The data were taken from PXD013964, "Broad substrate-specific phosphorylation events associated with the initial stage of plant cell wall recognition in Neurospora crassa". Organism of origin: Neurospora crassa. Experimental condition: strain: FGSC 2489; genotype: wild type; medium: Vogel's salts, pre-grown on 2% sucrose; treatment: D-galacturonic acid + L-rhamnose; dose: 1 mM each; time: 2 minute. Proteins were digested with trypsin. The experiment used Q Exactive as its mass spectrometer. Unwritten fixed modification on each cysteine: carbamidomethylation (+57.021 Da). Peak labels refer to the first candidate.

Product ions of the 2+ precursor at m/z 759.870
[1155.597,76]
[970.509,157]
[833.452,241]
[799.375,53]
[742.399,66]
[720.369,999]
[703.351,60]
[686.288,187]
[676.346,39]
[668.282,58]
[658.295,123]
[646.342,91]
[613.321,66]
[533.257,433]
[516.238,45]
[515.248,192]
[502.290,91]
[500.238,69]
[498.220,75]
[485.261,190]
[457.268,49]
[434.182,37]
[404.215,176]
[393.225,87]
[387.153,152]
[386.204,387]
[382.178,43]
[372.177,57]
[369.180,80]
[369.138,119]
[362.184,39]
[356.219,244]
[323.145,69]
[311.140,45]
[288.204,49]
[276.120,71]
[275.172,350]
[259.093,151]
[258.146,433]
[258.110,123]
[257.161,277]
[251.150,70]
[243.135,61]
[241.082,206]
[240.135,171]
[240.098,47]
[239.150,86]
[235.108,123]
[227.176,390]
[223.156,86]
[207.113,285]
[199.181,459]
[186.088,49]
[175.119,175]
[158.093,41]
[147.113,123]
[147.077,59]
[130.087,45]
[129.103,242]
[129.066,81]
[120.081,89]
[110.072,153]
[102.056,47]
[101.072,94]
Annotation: y1 175.119 | y3 393.225 | y6 720.369 | y7 833.452 | y8 970.509 | y10 1155.597 | b2 235.108 | b6 686.288 | b7 799.375 | y1-NH3 158.093 | b6-H2O 668.282 | a2 207.113 | a6 658.295 | int(GQH) 323.145 | immonium Q 101.072 | immonium E 102.056 | immonium H 110.072 | immonium F 120.081
Hits:
  SFEGQHIPTEFAR (prob. 99%)
Chemical formula: C68H99N19O21; Intensity explained: 32%; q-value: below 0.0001; Species: Neurospora crassa; Measured neutral mass: 1517.725 Da; Residues whose order the peaks leave open: S1-F2, G4-Q5, P8-E10, F11-A12